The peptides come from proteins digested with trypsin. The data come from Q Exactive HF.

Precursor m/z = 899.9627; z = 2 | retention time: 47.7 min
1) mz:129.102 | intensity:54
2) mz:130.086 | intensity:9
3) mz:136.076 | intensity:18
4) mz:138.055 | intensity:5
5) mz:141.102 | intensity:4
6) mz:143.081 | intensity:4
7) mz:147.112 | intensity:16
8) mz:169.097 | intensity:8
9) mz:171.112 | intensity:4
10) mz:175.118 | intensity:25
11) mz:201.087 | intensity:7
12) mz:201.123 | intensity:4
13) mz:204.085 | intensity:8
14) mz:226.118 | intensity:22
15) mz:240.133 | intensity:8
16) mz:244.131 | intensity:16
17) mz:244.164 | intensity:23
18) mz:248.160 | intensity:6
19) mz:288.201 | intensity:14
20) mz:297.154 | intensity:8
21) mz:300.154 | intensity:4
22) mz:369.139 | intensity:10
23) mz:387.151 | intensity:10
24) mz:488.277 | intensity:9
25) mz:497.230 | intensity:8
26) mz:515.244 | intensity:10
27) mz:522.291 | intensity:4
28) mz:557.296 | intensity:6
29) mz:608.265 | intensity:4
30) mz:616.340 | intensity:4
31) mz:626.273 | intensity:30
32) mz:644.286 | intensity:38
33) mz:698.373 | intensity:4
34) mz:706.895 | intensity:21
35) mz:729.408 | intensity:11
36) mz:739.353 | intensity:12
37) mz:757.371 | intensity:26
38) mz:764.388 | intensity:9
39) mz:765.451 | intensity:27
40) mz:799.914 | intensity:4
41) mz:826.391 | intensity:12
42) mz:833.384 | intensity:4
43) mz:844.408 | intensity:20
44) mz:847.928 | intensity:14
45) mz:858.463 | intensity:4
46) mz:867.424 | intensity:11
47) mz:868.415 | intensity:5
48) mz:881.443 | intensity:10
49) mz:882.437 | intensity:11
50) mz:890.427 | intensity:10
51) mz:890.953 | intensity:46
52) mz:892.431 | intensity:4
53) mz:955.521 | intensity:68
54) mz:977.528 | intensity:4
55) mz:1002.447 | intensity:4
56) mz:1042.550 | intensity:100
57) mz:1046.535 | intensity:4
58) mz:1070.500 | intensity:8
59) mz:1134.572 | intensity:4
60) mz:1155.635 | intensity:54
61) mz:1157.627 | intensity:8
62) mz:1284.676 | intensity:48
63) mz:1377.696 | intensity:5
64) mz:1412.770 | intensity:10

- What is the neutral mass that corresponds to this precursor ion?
  Neutral mass: 1797.911 Da; formula: (m/z − 1.00728) × 2.

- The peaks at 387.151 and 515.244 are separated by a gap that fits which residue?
  The residue mass of lysine (K) is 128.095, which matches the gap of 128.093.

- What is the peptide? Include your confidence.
  EAADKEISPELQAEIR
Probability: 99%

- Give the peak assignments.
  y9+	1042.550
y8+	955.521
y10+	1155.635
y11+	1284.676
precursor-H2O++	890.953
b6+	644.286
b6-H2O+	626.273
b7+	757.371
y1+	175.118
y12++	706.895
b8+	844.408
a3+	244.131
y2+	288.201
b8-H2O+	826.391
b7-H2O+	739.353
b4+	387.151
b5+	515.244
y12+	1412.770
b4-H2O+	369.139
y4+	488.277
b5-H2O+	497.230
b10+	1070.500
b2+	201.087
y5+	616.340
y12-NH3++	698.373
y7+	858.463
y14++	799.914
int IS	201.123
int AA	143.081